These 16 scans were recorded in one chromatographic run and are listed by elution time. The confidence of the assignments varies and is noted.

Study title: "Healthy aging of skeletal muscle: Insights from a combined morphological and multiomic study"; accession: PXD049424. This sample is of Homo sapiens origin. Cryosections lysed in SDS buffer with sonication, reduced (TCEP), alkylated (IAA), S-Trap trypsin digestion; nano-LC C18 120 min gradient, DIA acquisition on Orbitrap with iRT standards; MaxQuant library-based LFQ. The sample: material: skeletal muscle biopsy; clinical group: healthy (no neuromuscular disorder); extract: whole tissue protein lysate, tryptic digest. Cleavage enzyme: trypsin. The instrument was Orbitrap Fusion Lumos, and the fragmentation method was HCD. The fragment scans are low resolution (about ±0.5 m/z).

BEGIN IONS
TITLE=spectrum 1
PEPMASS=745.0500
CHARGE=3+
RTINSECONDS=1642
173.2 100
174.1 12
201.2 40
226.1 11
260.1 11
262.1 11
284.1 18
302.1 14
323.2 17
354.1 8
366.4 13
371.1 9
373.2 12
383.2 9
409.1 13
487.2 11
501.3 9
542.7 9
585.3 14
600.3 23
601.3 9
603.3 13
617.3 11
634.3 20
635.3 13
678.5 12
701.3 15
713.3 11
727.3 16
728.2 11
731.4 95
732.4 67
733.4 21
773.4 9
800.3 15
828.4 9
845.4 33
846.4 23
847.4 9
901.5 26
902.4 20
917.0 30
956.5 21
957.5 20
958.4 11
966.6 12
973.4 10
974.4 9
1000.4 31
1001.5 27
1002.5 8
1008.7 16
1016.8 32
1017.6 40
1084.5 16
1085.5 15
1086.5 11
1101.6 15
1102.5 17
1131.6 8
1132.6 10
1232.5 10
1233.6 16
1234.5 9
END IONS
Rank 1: TVTVKEDQVMQQN(deam)PPKFDK (outside chance); TVTVKEDQVMQQNPPKFDK isolated at M+1 (outside chance); TVTVKEDQVMQQ(deam)NPPKFDK (outside chance); TVTVKEDQVMQ(deam)QNPPKFDK (outside chance)
Peak identities under the best match:
- a2, 173.2
- y6, 731.4
- b2, 201.2
- y17 2+, 1016.8
- b9, 1000.4
- y15 2+, 917.0
- b8, 901.5
- y7, 846.4
- y8-H2O, 956.5
- y5, 634.3
- b3-H2O, 284.1
- y9, 1102.5
- y9-H2O, 1084.5
- y10, 1233.6
- b3, 302.1
- y3, 409.1
- y6 2+, 366.4
- y16 2+, 966.6
- a4, 373.2
- y10 2+ or y5-NH3, 617.3
- y2, 262.1
- y8, 974.4
- y7-H2O, 828.4
- b4-H2O, 383.2
- y7 isotope, 847.4
- b7, 773.4
- y10 isotope, 1234.5
- b10, 1131.6

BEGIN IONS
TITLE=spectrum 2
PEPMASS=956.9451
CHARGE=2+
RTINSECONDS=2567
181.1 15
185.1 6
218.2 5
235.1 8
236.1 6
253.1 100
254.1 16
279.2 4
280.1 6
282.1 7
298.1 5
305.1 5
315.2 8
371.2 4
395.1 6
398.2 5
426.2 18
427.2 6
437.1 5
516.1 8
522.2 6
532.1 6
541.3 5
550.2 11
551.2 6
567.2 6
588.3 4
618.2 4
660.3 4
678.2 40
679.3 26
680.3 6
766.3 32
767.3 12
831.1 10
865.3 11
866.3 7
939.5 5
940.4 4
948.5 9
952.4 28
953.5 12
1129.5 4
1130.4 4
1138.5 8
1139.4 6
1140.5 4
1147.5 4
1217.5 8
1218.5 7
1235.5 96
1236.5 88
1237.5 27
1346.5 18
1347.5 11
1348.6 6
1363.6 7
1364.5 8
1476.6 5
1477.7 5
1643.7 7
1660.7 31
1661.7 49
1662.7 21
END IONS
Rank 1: HDPSLQPWSVSYD(-h2o)GGSAK (favoured)
Peak identities:
- b2, 253.1
- y12, 1235.5
- y12 isotope, 1236.5
- b6, 678.2
- y8, 766.3
- y16, 1660.7
- y10, 952.4
- y13-NH3, 1346.5
- y10 isotope, 953.5
- y8 isotope, 767.3
- y13-NH3 isotope, 1347.5
- y9, 865.3
- b5, 550.2
- y16 2+, 831.1
- y11, 1138.5
- b2-H2O, 235.1
- y6, 516.1
- y16-NH3, 1643.7
- y9 isotope, 866.3
- y13, 1363.6
- b5-H2O, 532.1
- y11 isotope, 1139.4
- a5, 522.2
- b13-NH3, 1477.7
- y3, 305.1
- b4, 437.1
- y2, 218.2
- b10, 1147.5
- b10-H2O, 1129.5
- b6-H2O, 660.3

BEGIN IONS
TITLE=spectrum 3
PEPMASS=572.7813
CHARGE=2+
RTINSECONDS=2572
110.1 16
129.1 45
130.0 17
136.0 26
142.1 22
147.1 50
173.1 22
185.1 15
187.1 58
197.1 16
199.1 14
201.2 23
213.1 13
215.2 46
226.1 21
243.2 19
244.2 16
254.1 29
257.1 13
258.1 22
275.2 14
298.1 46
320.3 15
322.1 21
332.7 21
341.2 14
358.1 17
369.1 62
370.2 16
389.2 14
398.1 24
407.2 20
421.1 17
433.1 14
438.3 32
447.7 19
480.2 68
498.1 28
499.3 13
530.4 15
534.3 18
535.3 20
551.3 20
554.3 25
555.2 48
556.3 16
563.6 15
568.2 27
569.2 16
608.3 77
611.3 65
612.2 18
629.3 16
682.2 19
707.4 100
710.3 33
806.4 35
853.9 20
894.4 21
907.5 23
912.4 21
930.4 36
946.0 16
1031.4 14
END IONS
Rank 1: LTGYVLEAC(triox)K (probable)
Molecular formula: C49H81N11O18S
Protein's organism: Homo sapiens
Residues the ladder does not order: G3-Y4
Peak identities:
- y4-H2O, 480.2
- y5, 611.3
- y3, 369.1
- a2, 187.1
- y1, 147.1
- y2, 298.1
- b2, 215.2
- y1-H2O, 129.1
- y8, 930.4
- y6, 710.3
- b3-H2O, 254.1
- y4, 498.1
- Imm-Y, 136.0
- y8-H2O, 912.4
- a4, 407.2
- b5, 534.3
- y5 isotope, 612.2
- y3 isotope, 370.2
- b2-H2O, 197.1
- b6-H2O, 629.3
- y9, 1031.4

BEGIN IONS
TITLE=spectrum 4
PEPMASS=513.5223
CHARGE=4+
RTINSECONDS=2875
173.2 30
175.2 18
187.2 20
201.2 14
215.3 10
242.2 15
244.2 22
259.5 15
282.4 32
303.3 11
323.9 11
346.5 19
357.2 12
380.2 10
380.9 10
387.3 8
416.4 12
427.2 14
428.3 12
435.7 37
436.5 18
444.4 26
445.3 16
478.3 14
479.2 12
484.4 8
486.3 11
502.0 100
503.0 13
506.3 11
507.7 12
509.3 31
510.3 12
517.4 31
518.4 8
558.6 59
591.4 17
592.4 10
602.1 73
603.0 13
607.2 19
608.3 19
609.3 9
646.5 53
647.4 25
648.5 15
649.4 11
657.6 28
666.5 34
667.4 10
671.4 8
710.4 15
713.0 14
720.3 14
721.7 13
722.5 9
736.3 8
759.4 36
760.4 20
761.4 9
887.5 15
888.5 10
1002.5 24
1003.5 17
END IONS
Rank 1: IKN(deam)AYEESLDQLETLKR (secure)
Molecular formula: C89H147N23O32
Residues the ladder does not order: I1-K2, A4-Y5
Peak identities:
- y8 2+, 502.0
- y10 2+, 602.1
- y9 2+, 558.6
- y5, 646.5
- y6, 759.4
- y11 2+, 666.5
- p-H2O 4+, 509.3
- y4, 517.4
- y7 2+, 444.4
- y5 isotope, 647.4
- y6 isotope, 760.4
- y1, 175.2
- b5, 591.4
- y7, 887.5
- y4 2+, 259.5
- b2, 242.2
- b6, 720.3
- y3, 416.4
- b3, 357.2
- y5 2+, 323.9
- y2, 303.3
- y7 isotope, 888.5
- y4 isotope, 518.4

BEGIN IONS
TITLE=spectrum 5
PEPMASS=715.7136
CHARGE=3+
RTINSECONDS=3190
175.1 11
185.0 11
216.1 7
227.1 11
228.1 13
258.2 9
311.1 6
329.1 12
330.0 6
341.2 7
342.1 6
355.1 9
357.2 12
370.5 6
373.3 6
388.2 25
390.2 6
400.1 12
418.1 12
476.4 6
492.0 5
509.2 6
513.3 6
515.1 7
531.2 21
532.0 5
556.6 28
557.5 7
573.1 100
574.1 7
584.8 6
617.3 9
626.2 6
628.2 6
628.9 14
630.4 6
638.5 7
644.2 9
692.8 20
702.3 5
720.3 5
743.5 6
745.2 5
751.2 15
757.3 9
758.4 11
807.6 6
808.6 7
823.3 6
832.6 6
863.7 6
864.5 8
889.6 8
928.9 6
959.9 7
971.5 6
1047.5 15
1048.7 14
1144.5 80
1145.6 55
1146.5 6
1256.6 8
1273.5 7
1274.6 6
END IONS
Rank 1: DSSGALIVQEPPSFVTKPGSK isolated at M+1 (probable)
Molecular formula: C95H154N24O32
Protein's organism: Homo sapiens
Residues the ladder does not order: D1-S2, S3-A5, V8-Q9, P12-V15, T16-K17, P18-K21
Peak identities:
- y11 2+, 573.1
- y11, 1144.5
- y11 isotope, 1145.6
- y4, 388.2
- b6, 531.2
- y13-NH3 2+ or y13-H2O 2+, 692.8
- y14 2+, 751.2
- y10, 1047.5
- b5, 418.1
- b5-H2O, 400.1
- b4-H2O, 329.1
- b2-H2O, 185.0
- a2, 175.1
- y6, 617.3
- b7, 644.2
- y12-NH3, 1256.6
- y12, 1273.5
- y2-H2O, 216.1
- y15 2+, 807.6
- b6-H2O, 513.3
- y19 2+, 971.5
- b7-H2O, 626.2
- y12 isotope, 1274.6
- b6 isotope, 532.0

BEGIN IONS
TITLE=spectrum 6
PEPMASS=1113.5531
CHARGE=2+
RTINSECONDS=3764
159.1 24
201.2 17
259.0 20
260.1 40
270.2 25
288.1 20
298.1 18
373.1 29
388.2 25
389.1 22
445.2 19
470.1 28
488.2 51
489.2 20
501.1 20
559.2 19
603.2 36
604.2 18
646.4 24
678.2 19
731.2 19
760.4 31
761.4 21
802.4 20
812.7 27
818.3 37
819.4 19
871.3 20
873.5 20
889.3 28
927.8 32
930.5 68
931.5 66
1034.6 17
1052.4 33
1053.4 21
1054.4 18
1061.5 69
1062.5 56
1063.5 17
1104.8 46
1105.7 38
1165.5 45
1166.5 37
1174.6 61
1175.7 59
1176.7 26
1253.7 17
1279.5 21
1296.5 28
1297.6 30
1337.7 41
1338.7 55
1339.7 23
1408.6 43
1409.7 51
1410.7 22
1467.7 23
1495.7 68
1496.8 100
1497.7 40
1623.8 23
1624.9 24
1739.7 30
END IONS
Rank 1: GTEEADKSAYLMGLNSADLLK (secure)
Molecular formula: C95H156N24O35S
Protein's organism: Homo sapiens
Residues the ladder does not order: G1-T2, E4-A5, A17-D18, L19-K21
Peak identities:
- y10, 1061.5
- y9, 930.5
- y14, 1495.7
- y11, 1174.6
- y10 isotope, 1062.5
- b5, 488.2
- p-H2O 2+, 1104.8
- b11, 1165.5
- y13, 1408.6
- y12, 1337.7
- a3 or y2, 260.1
- b8, 818.3
- b11 isotope, 1166.5
- b6, 603.2
- b10, 1052.4
- y7, 760.4
- y3, 373.1
- b12, 1296.5
- b5-H2O, 470.1
- b9, 889.3
- y15 2+, 812.7
- b3-H2O, 270.2
- b2, 159.1
- y6, 646.4
- y15 isotope, 1624.9
- y15, 1623.8
- b12-NH3, 1279.5
- b10 isotope, 1053.4
- b9-H2O, 871.3
- b3, 288.1
- b5 isotope, 489.2
- y8, 873.5
- y5, 559.2
- b7, 731.2
- b8 isotope, 819.4
- b6 isotope, 604.2
- y19 2+, 1034.6

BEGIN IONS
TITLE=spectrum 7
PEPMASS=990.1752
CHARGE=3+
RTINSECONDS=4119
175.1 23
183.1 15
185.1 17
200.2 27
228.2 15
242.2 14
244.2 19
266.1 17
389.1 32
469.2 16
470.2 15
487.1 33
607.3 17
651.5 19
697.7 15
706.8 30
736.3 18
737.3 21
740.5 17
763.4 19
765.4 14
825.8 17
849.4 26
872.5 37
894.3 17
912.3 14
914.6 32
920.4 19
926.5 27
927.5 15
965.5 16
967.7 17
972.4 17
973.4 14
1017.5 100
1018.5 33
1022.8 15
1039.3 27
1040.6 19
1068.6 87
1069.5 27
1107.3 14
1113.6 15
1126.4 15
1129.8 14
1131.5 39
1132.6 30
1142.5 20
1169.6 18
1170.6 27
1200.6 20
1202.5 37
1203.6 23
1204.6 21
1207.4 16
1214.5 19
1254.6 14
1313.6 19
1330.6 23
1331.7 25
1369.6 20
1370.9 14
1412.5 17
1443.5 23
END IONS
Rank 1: K(fo)DQSPGKGTLEDQIIQANPALEAFGNAK (favoured); (fo)-KDQSPGKGTLEDQIIQANPALEAFGNAK (outside chance)
Protein's organism: Homo sapiens
Peak identities under the best match:
- y10, 1017.5
- y11, 1131.5
- y12, 1202.5
- y10 isotope, 1018.5
- b4, 487.1
- y4, 389.1
- b13 2+, 706.8
- y11 isotope, 1132.6
- y8, 849.4
- y13, 1330.6
- y12 isotope, 1203.6
- y9, 920.4
- b14 2+, 763.4
- y13-NH3, 1313.6
- b4 2+ or a2, 244.2
- b11, 1169.6
- y7, 736.3
- b13, 1412.5
- y6, 607.3
- y18 2+, 965.5
- b4-H2O, 469.2

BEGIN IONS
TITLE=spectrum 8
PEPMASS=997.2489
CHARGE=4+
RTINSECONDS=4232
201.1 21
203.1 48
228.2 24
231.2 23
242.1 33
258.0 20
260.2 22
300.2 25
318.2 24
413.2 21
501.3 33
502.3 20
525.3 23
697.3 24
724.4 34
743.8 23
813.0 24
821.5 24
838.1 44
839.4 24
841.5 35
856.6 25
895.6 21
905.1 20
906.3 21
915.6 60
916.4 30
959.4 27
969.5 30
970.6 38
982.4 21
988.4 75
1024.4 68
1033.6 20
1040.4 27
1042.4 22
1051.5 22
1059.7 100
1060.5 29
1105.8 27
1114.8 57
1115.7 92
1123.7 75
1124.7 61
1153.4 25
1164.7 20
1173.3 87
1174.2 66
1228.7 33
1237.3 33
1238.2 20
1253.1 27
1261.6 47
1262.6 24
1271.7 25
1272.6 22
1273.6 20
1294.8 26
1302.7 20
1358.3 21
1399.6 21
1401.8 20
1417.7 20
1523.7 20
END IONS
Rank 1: MVSLLQEKNDLQLQVQAEQDNLADAEERC(cam)DQLIK isolated at M+1 (favoured); MVSLLQEKNDLQLQ(deam)VQAEQDNLADAEERC(cam)DQLIK (outside chance)
Peak identities under the best match:
- y18 2+, 1059.7
- y20 2+, 1173.3
- y19 2+, 1123.7
- y17 2+, 1024.4
- a2, 203.1
- y10, 1261.6
- y14 2+, 838.1
- y12 2+, 724.4
- y2-H2O, 242.1
- y21 2+, 1237.3
- y4, 501.3
- y16 2+, 959.4
- b3-H2O, 300.2
- b11, 1271.7
- y10 isotope, 1262.6
- b3, 318.2
- b2, 231.2
- b11 isotope, 1272.6
- y2, 260.2
- y15 2+, 895.6
- b12, 1399.6
- b4-H2O, 413.2

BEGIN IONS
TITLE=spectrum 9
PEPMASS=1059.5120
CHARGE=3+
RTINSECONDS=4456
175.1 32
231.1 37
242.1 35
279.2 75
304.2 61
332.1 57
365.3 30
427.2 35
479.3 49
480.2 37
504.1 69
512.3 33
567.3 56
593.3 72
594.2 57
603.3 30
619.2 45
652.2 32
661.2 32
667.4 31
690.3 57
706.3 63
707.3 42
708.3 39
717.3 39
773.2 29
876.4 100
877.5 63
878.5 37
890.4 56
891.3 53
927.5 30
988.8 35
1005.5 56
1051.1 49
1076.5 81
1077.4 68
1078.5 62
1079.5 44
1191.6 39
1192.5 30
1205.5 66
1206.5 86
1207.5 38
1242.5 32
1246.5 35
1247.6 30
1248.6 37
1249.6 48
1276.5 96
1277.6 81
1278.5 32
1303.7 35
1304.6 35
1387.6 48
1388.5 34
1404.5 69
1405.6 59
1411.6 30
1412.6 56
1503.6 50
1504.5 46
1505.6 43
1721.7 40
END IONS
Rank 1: MVTLMQEKN(deam)DLQLQVQAEADSLADAEER (outside chance); MVTLMQEKNDLQLQVQAEADSLADAEER isolated at M+1 (outside chance); MVTLMQ(deam)EKNDLQLQVQAEADSLADAEER (outside chance)
Protein's organism: Homo sapiens
Peak identities under the best match:
- y12, 1276.5
- y10 or b9, 1076.5
- y12 isotope, 1277.6
- y4, 504.1
- y13, 1404.5
- y11, 1205.5
- y2, 304.2
- y13 isotope, 1405.6
- b3, 332.1
- y6, 690.3
- y9, 1005.5
- y8, 890.4
- y14, 1503.6
- y19 2+ or b18 2+, 1051.1
- y14 isotope, 1504.5
- y5, 619.2
- b10, 1191.6
- b2, 231.1
- b11, 1304.6
- b4-H2O, 427.2
- y1, 175.1
- b10 isotope, 1192.5
- y11 2+, 603.3
- b13 2+, 773.2

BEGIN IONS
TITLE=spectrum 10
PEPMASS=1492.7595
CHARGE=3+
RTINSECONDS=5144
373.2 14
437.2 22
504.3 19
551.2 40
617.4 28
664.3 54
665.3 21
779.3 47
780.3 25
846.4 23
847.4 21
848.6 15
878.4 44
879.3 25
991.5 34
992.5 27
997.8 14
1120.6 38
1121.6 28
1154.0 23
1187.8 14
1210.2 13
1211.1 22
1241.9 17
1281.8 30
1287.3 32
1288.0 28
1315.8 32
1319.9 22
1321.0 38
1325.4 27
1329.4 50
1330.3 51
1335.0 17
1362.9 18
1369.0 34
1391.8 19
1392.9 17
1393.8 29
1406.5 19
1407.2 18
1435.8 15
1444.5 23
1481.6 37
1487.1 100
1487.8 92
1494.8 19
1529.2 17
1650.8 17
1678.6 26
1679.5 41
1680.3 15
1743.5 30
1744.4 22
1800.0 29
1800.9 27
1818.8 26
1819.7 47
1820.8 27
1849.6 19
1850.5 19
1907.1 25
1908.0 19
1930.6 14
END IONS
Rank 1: LGEHNIDVLEGNEQFINAAKIITHPNFN(deam)GNTLDNDIMLIK (uncertain); LGEHNIDVLEGNEQFINAAKIITHPNFNGN(deam)TLDNDIMLIK (outside chance); LGEHNIDVLEGNEQFIN(deam)AAKIITHPNFNGNTLDNDIMLIK (outside chance); LGEHNIDVLEGNEQFINAAKIITHPNFNGNTLDN(deam)DIMLIK (outside chance)
Peak identities under the best match:
- b6, 664.3
- b24 2+, 1329.4
- y16, 1819.7
- b7, 779.3
- b8, 878.4
- b5, 551.2
- b10, 1120.6
- b37 3+ or b25-H2O 2+, 1369.0
- b9, 991.5
- b35 3+, 1287.3
- y31 2+, 1743.5
- y32 2+, 1800.0
- y5, 617.4
- b10 isotope, 1121.6
- y16 isotope, 1820.8
- b9 isotope, 992.5
- b8 isotope, 879.3
- y34 2+, 1907.1
- b7 isotope, 780.3
- y7, 846.4
- b21 2+, 1154.0
- b4, 437.2
- b33 3+, 1211.1
- b6 isotope, 665.3
- b38 3+, 1406.5
- y33 2+, 1849.6
- y4, 504.3
- y29 2+, 1650.8
- y27 2+, 1529.2
- y22 2+, 1241.9
- y24 2+, 1335.0
- y3, 373.2
- b35 2+, 1930.6
- b22 2+, 1210.2

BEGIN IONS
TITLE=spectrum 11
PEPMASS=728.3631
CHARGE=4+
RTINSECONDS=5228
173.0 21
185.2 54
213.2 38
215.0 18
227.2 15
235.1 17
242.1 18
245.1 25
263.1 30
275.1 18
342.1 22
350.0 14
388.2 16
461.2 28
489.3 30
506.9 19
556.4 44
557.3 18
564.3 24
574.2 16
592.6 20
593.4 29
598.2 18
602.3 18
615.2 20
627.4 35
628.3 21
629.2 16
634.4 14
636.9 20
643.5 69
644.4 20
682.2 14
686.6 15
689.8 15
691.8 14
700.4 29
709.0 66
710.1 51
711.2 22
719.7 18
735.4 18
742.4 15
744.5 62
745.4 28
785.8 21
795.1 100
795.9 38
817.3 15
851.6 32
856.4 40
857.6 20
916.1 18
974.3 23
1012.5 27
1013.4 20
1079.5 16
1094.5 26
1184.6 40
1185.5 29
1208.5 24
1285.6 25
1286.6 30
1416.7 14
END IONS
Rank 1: IVEFLQSFDEITAMTGDGVNDAPALKK isolated at M+1 (uncertain); IVEFLQ(deam)SFDEITAMTGDGVNDAPALKK (outside chance)
Peak identities under the best match:
- y16 2+, 795.1
- y13 2+, 643.5
- y14 2+, 709.0
- y15 2+, 744.5
- a2, 185.2
- y5, 556.4
- y8, 856.4
- y12, 1184.6
- b2, 213.2
- y6, 627.4
- y17 2+, 851.6
- b4, 489.3
- y12 isotope, 1185.5
- a4, 461.2
- y10, 1012.5
- y13, 1285.6
- b4 2+, 245.1
- b10, 1208.5
- y11 2+, 564.3
- b3, 342.1
- y16-H2O 2+, 785.8
- y8 isotope, 857.6
- y10 isotope, 1013.4
- y10 2+, 506.9
- b5, 602.3
- y2, 275.1
- y18 2+, 916.1
- y15-H2O 2+, 735.4
- y5 isotope, 557.3
- y3, 388.2
- b9, 1079.5
- b7, 817.3
- y7, 742.4
- y14, 1416.7
- y13-H2O 2+, 634.4

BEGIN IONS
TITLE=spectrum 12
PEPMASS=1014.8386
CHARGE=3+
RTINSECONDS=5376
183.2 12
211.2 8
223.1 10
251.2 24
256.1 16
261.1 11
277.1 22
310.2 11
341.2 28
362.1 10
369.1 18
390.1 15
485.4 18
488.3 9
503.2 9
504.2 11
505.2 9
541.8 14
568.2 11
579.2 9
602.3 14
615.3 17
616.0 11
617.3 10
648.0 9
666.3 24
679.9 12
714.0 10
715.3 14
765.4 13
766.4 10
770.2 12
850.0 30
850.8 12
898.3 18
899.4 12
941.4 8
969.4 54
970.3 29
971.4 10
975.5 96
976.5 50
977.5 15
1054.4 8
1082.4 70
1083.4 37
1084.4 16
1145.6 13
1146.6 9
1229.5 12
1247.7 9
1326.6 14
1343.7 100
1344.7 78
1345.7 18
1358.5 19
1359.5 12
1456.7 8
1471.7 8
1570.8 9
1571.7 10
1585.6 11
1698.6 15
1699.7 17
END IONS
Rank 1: HLEGMSDQAIM(ox)ELNLPTGIPIVYELNK isolated at M+1 (uncertain); HLEGMSDQAIM(ox)ELN(deam)LPTGIPIVYELNK (outside chance)
Peak identities under the best match:
- y12, 1343.7
- y8, 975.5
- y12 isotope, 1344.7
- b10, 1082.4
- b9, 969.4
- y8 isotope, 976.5
- b10 isotope, 1083.4
- b15 2+, 850.0
- b9 isotope, 970.3
- b2, 251.2
- y5, 666.3
- b12, 1358.5
- b8 or b16 2+, 898.3
- b9 2+, 485.4
- b11 2+, 615.3
- b10 2+, 541.8
- y12-NH3, 1326.6
- y6, 765.4
- y10, 1145.6
- b12 2+, 679.9
- b12 isotope, 1359.5
- b11, 1229.5
- b7, 770.2
- y2, 261.1
- b14, 1585.6
- b5, 568.2
- b3-H2O, 362.1
- y14 isotope, 1571.7
- a2, 223.1
- y4, 503.2
- y8 2+, 488.3
- y10 isotope, 1146.6
- y14, 1570.8
- a10, 1054.4
- b13, 1471.7
- a9, 941.4
- y13, 1456.7

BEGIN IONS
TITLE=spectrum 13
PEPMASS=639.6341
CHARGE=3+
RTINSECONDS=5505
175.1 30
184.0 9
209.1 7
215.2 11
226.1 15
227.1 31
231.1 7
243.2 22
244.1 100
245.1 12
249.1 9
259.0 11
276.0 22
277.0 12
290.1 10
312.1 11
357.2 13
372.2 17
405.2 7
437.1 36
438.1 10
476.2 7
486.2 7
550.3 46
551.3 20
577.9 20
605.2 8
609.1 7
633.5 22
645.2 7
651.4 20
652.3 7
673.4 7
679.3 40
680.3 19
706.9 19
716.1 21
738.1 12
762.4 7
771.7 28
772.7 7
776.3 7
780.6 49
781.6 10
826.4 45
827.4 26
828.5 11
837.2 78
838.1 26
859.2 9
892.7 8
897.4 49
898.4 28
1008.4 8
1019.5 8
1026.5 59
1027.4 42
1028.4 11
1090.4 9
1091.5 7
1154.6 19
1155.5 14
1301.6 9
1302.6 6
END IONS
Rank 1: DQLEEFKEAFELFDR isolated at M+1 (favoured)
Peak identities:
- b2, 244.1
- y13 2+, 837.2
- y8, 1026.5
- y12 2+, 780.6
- y7, 897.4
- y4, 550.3
- y6, 826.4
- y8 isotope, 1027.4
- y5, 679.3
- y3, 437.1
- y1, 175.1
- y7 isotope, 898.4
- y6 isotope, 827.4
- p-H2O 3+, 633.5
- y11 2+, 716.1
- y9 2+, 577.9
- y10 2+, 651.4
- y4 isotope, 551.3
- y5 isotope, 680.3
- y9, 1154.6
- y11-H2O 2+, 706.9
- b2-H2O, 226.1
- y9 isotope, 1155.5
- b3, 357.2
- y2, 290.1
- y3 isotope, 438.1
- y10, 1301.6
- b9, 1090.4
- b8, 1019.5
- y8-H2O, 1008.4
- b9 isotope, 1091.5
- b4, 486.2
- b6, 762.4
- y10 isotope, 1302.6

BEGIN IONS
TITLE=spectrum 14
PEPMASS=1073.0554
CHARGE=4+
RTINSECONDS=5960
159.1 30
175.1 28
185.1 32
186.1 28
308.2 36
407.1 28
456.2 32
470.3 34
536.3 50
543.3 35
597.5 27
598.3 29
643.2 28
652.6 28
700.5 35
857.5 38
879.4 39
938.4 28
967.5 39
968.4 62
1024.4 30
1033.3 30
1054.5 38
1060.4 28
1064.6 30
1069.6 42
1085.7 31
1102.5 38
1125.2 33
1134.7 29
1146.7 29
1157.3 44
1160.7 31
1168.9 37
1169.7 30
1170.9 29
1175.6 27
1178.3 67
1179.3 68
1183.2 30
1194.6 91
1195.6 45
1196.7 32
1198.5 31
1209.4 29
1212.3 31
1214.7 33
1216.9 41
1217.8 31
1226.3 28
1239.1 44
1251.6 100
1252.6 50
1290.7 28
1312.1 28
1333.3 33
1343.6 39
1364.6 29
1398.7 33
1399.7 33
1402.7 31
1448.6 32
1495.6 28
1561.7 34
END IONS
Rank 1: NAVGTISPPSQSSGIIMTRDENVPPIVEFGPEYFDGLIIK isolated at M+1 (probable)
Molecular formula: C193H303N47O61S
Protein's organism: Homo sapiens
Residues the ladder does not order: N1-S7, P8-V23, P24-E28, P31-E32, Y33-D35, G36-K40
Peak identities:
- y11, 1251.6
- y10, 1194.6
- b23 2+, 1178.3
- y8, 968.4
- y11 isotope, 1252.6
- y10 isotope, 1195.6
- y17 2+, 967.5
- y5, 543.3
- y12, 1398.7
- y12 isotope, 1399.7
- b13-NH3, 1209.4
- y10 2+, 598.3
- b7, 643.2
- b24 2+ or b13, 1226.3

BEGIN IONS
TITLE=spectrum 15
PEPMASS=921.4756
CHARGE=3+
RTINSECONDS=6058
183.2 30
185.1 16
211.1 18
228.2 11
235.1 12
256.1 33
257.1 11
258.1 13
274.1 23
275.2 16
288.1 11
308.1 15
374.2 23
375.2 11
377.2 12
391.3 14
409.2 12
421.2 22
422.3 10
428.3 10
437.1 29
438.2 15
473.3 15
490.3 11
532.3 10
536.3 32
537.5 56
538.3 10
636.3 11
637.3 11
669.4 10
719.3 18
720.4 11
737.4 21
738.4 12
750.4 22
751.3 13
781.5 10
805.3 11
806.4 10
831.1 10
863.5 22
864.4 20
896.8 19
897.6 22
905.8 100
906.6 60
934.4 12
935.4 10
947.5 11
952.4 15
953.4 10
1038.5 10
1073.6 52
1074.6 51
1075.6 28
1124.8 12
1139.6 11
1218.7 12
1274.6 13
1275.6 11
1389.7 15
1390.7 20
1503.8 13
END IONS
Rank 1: DSAYVTWEPPIIDGGSPIINYVVQK isolated at M+1 (favoured); DSAYVTWEPPIIDGGSPIIN(deam)YVVQK (outside chance)
Protein's organism: Homo sapiens
Peak identities under the best match:
- y17 2+, 905.8
- y9 2+, 537.5
- y9, 1073.6
- b3-H2O, 256.1
- b5, 536.3
- b4, 437.1
- b3, 274.1
- y3, 374.2
- y7, 863.5
- y6, 750.4
- b2-H2O, 185.1
- y2, 275.2
- y13, 1389.7
- b8, 952.4
- y4, 473.3
- y2-NH3, 258.1
- y6 isotope, 751.3
- y12, 1274.6
- a4, 409.2
- b8-H2O, 934.4
- y12 isotope, 1275.6
- y5, 636.3
- b7-H2O, 805.3
- b8 isotope, 953.4

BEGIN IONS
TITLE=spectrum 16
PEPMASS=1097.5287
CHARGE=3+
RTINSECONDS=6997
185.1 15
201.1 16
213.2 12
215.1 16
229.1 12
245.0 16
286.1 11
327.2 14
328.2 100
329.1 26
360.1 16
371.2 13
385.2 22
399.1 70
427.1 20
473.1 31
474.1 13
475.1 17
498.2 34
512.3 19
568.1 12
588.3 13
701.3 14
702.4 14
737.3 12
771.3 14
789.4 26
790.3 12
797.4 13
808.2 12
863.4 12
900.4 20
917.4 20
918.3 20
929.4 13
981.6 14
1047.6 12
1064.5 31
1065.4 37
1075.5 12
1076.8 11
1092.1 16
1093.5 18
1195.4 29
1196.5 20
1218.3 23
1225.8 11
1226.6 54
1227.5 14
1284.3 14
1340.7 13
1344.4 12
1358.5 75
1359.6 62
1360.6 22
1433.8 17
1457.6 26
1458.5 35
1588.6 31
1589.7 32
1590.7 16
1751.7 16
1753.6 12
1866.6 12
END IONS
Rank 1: VDIVAINDPFIDLNYMVYMFQYD(-h2o)STHGK (uncertain); VDIVAINDPFIDLNYMVYMFQYDST(-h2o)HGK (outside chance); VDIVAINDPFIDLNYMVYMFQYDS(-h2o)THGK (outside chance)
Protein's organism: Homo sapiens
Peak identities under the best match:
- b3, 328.2
- y11, 1358.5
- y11 isotope, 1359.6
- b5, 498.2
- y13 isotope, 1589.7
- y13, 1588.6
- y9, 1064.5
- y10, 1195.4
- y7, 789.4
- y12, 1457.6
- y10 isotope, 1196.5
- y8, 917.4
- b4, 427.1
- y8-NH3, 900.4
- b2, 215.1
- y14, 1751.7
- y7-H2O, 771.3
- y22 2+, 1340.7
- y17 2+, 1047.6
- y7 isotope, 790.3